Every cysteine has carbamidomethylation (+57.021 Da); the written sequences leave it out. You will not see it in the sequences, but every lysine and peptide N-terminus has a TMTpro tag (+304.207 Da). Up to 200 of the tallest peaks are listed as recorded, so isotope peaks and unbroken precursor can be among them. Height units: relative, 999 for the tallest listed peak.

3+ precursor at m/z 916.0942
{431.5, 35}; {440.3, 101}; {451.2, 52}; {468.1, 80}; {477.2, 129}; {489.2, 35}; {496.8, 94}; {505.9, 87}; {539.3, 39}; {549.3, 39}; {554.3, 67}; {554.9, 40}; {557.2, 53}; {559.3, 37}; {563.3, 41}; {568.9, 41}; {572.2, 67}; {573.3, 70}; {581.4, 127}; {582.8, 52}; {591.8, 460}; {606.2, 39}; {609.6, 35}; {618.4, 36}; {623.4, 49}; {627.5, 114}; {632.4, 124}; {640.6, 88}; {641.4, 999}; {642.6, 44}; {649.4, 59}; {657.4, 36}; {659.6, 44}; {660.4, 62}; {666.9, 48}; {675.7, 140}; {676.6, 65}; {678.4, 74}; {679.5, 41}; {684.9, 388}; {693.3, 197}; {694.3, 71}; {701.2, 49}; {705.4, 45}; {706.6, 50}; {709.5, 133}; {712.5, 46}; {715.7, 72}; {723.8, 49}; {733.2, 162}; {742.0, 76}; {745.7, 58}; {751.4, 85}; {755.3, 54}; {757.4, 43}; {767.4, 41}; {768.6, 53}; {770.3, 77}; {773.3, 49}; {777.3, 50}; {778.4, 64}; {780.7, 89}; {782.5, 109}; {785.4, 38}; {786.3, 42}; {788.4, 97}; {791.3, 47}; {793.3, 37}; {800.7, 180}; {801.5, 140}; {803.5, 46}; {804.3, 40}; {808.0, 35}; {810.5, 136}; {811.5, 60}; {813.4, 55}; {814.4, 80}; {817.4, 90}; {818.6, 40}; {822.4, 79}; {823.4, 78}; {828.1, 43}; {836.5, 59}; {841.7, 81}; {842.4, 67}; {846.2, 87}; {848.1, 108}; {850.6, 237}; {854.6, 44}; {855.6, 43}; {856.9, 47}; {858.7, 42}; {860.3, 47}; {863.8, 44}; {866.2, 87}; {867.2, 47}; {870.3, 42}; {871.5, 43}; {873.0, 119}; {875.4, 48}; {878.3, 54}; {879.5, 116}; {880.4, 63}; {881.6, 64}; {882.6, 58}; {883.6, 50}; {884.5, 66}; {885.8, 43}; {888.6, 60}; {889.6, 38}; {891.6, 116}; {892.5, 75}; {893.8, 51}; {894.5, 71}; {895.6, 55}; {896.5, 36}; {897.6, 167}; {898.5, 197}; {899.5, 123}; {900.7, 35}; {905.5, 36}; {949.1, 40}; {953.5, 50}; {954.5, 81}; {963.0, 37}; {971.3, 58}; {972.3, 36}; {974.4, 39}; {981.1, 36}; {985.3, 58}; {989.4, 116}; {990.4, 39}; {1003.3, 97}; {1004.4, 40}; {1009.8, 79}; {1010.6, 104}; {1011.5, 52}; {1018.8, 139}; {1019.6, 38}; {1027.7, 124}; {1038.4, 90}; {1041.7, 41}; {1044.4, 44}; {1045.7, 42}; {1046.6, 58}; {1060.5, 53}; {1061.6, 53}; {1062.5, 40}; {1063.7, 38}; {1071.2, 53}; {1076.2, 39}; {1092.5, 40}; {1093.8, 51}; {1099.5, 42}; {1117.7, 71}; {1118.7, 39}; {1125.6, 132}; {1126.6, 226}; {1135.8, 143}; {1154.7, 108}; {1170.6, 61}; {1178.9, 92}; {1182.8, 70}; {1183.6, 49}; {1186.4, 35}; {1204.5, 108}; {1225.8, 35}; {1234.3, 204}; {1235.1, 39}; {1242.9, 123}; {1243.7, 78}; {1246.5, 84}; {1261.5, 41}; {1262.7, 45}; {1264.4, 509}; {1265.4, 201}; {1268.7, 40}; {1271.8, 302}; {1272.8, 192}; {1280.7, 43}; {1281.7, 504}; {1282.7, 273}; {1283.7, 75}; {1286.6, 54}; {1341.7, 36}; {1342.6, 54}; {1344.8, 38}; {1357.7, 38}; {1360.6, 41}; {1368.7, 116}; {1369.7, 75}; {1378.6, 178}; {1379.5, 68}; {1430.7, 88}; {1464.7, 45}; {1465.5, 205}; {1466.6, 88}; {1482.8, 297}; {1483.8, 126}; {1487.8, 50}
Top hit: YLQTSLDGVSNPEESESESQGW
Assignment confidence: 0.99
Formula: C111[13C]7H177N27[15N]2O46
Precursor mass error: +1.1 ppm
Matched intensity: 42%
Protein match: Peripherin-2 (PRPH2, P23942)
Location: 285-306
Organism: Homo sapiens
Fragment assignments: 477.2 (y4) | 606.2 (y5) | 693.3 (y6) | 822.4 (y7) | 1038.4 (y9) | 1264.4 (y11) | 1378.6 (y12) | 1465.5 (y13) | 581.4 (b2) | 709.5 (b3) | 810.5 (b4) | 897.6 (b5) | 1010.6 (b6) | 1125.6 (b7) | 591.8 (b8^2) | 1281.7 (b9) | 641.4 (b9^2) | 1368.7 (b10) | 684.9 (b10^2) | 1482.8 (b11) | 1027.7 (b16^2) | 1135.8 (b18^2) | 1271.8 (b21^2) | 879.5 (b5-18) | 1126.6 (b18-18^2) | 1234.3 (b20-18^2) | 440.3 (a1) | 782.5 (a4) | 1154.7 (a8) | 694.3 (y6 13C) | 811.5 (b4 13C) | 880.4 (b5-18 13C) | 1011.5 (b6 13C) | 1265.4 (y11 13C) | 1282.7 (b9 13C) | 1369.7 (b10 13C) | 1379.5 (y12 13C) | 1466.6 (y13 13C) | 1483.8 (b11 13C)

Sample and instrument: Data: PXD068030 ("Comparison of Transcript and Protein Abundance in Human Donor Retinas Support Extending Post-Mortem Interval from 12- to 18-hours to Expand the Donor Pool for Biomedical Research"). The sample analysed here came from Homo sapiens. Experimental condition: material: retina (macular punch inferior to fovea); mixed in multiplex: post-mortem interval 12 h and 18 h, 7 donors; fraction: high pH fraction 20% acetonitrile. Peptides were generated by digestion with trypsin. Acquired on Orbitrap Eclipse with CID. Expect fragment mass errors of up to 0.5 m/z.